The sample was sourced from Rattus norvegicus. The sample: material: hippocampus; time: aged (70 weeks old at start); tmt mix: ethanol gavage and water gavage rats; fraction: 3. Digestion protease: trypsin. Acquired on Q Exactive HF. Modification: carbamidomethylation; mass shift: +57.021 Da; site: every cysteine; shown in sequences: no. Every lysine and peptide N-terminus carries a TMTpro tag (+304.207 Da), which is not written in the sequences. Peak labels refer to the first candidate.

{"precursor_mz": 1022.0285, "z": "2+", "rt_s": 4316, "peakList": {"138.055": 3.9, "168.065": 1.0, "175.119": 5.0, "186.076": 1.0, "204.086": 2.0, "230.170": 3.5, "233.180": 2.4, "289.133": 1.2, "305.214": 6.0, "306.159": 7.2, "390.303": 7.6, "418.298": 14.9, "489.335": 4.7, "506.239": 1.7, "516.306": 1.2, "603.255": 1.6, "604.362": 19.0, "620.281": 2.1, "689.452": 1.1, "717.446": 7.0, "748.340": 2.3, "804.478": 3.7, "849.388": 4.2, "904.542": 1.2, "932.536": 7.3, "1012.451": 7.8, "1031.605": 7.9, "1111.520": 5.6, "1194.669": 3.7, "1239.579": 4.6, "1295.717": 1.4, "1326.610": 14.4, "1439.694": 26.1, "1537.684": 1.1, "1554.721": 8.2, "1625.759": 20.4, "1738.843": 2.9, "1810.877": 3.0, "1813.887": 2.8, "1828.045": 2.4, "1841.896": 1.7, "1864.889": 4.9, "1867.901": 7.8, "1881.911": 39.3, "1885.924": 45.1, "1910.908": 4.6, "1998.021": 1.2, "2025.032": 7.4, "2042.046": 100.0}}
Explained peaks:
175.119 y1
289.133 y2-NH3
305.214 whole tag
306.159 y2
390.303 a1
418.298 b1
489.335 b2
506.239 y4
603.255 y5-NH3
604.362 b3
620.281 y5
689.452 a4
717.446 b4
748.340 y6
804.478 b5
849.388 y7
904.542 a6
932.536 b6
1012.451 y8
1031.605 b7
1111.520 y9
1194.669 b8
1239.579 y10
1295.717 b9
1326.610 y11
1439.694 y12
1537.684 y13-NH3
1554.721 y13
1625.759 y14
Proposed sequence: IADISQVYTQNAEMR [99%]
Modified residues: only the fixed ones
Mass error: -0.1 ppm
Explained intensity: 46%
Backbone bonds with an ion: 13 of 14
Protein: Proteasome subunit alpha type-6 (Psma6, P60901)
Position in protein: 118-132